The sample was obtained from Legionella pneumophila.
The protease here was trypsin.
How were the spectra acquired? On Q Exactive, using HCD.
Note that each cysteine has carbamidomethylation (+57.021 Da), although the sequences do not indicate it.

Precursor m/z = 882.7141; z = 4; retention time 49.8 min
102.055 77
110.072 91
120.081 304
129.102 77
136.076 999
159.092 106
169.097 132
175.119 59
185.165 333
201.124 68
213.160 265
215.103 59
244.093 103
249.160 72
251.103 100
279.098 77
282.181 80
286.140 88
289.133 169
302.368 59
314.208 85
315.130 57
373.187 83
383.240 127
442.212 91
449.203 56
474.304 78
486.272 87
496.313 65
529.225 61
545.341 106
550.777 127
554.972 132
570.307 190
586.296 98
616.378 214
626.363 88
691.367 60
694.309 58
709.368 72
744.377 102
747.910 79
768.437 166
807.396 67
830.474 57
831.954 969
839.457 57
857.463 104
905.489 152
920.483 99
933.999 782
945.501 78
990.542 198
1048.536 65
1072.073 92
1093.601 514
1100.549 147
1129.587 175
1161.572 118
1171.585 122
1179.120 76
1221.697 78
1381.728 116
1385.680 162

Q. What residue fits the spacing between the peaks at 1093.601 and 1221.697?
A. The spacing comes out at 128.096. That corresponds to lysine (K), residue mass 128.095.

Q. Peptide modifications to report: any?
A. Modifications to report: none.

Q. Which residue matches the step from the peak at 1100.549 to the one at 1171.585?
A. The gap is 71.036, which matches alanine (A), residue mass 71.037.

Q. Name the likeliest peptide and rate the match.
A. LVTSLDDINEAVDYIGFPAICKPIDAAGSVHVK
Posterior probability: 90%
Alternative assignments: none in contention

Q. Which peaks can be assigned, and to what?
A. immonium E = 102.055; immonium H = 110.072; immonium F = 120.081; y1-H2O = 129.102; immonium Y = 136.076; internal PA = 169.097; a2 = 185.165; internal VT = 201.124; b2 = 213.160; internal VD = 215.103; internal NE = 244.093; internal DY-CO = 251.103; internal DY = 279.098; internal PAI = 282.181; internal AVD = 286.140; internal CK = 289.133; b3 = 314.208; internal NEA = 315.130; internal GFPA = 373.187; y3 = 383.240; internal PAIC = 442.212; internal AVDY = 449.203; b5-H2O = 496.313; y16 3+ = 554.972; internal PAICK = 570.307; y6 = 626.363; y13 2+ = 691.367; b7 = 744.377; y14 2+ = 747.910; y8 = 768.437; y16 2+ = 831.954; b8-H2O = 839.457; b8 = 857.463; y17 2+ = 905.489; y18 2+ = 933.999; y19 2+ = 990.542; y20 2+ = 1072.073; y11 = 1093.601; b10 = 1100.549; y21 2+ = 1129.587; b11 = 1171.585; y22 2+ = 1179.120; y12 = 1221.697; y13 = 1381.728; b13 = 1385.680

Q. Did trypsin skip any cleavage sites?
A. The peptide contains none.

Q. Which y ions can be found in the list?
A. y3, y6, y8, y11, y12, y13, y14, y16, y17, y18, y19, y20, y21 and y22.

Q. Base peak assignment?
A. m/z 136.076 is labelled immonium Y, which refers to the immonium ion of tyrosine.

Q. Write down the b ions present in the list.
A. b2, b3, b7, b8, b10, b11 and b13.